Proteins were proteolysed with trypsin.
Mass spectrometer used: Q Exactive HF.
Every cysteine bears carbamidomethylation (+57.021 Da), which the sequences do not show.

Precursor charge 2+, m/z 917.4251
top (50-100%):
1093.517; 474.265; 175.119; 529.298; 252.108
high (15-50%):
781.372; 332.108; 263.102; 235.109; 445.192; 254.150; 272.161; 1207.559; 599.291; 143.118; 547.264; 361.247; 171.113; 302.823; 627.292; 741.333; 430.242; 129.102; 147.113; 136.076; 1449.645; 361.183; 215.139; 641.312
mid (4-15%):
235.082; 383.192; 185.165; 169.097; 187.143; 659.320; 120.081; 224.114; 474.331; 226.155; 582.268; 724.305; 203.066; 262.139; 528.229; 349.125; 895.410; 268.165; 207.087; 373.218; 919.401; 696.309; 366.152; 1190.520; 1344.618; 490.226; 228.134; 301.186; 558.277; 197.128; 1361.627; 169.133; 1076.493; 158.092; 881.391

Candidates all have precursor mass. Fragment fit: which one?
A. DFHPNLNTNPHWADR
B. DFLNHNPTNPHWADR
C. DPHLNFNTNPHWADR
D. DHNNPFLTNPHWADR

Chosen: B (DFLNHNPTNPHWADR). b and y ions that find a matching peak: 6 for A, 12 for B, 5 for C and 5 for D.

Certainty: 0.99
Matched peaks: {"immonium F": 120.081, "y1-NH3": 158.092, "y1": 175.119, "a2": 235.109, "b2": 263.102, "y3": 361.183, "internal-NHN": 366.152, "b4": 490.226, "y4": 547.264, "a5": 599.291, "b5": 627.292, "b6-NH3": 724.305, "b6": 741.333, "y6": 781.372, "y7": 895.410, "y9-NH3": 1076.493, "y9": 1093.517, "y10-NH3": 1190.520, "y10": 1207.559, "y11": 1344.618}